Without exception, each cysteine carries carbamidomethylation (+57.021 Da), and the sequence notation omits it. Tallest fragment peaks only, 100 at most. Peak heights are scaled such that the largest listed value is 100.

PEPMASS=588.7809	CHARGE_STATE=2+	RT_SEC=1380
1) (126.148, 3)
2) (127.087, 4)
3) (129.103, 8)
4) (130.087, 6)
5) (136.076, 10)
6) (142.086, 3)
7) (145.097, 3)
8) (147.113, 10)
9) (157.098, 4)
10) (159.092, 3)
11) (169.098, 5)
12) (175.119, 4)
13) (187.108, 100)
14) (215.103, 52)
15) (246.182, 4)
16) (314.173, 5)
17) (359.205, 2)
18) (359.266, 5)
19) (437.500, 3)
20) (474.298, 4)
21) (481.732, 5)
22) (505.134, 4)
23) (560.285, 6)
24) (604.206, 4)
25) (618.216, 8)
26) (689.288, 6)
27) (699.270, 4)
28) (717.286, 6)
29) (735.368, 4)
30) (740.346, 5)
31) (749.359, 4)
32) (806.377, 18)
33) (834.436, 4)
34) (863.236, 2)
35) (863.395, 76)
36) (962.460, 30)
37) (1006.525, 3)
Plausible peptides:
1. DVVGGCDDLVK [99%]
Mods: only the fixed ones
Elemental formula: C48H81N13O19S
Monoisotopic mass: 1175.5492 Da
Bonds covered: 8 of 10
Observed mass: 1175.547 Da
Matched peaks: 147.113 is y1 | 246.182 is y2 | 359.266 is y3 | 474.298 is y4 | 749.359 is y6 | 806.377 is y7 | 863.395 is y8 | 962.460 is y9 | 481.732 is y9²⁺ | 215.103 is b2 | 314.173 is b3 | 129.103 is y1-H2O | 130.087 is y1-NH3 | 187.108 is a2 | 157.098 is internal VG

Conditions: Sample conditions: organism: Plasmodium falciparum; strain: NF54; extract: streptavidin pull-down of biotinylated proteins; method: nanoLC-MS/MS Orbitrap Exploris 480 DDA positive mode. Enzyme: trypsin. The fragmentation method was HCD.